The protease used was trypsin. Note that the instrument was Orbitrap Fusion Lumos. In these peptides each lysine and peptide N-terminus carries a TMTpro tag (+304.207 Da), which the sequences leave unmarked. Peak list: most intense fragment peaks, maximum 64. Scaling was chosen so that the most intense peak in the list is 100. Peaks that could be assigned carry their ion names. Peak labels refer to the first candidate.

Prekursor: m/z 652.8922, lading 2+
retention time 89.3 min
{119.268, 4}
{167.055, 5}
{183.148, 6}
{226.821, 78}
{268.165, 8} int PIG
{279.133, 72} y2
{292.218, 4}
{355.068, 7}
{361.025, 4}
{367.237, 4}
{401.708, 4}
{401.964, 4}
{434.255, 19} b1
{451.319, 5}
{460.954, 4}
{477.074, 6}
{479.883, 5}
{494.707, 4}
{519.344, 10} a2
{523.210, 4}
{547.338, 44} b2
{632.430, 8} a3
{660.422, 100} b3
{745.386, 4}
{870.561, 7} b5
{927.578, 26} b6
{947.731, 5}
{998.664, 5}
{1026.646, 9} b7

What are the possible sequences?
  EILPIGVPY (prob. 99%)

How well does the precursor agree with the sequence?
The m/z should be 652.8929 in theory, so the error is -1.1 ppm.

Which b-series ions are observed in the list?
b1, b2, b3, b5, b6 and b7.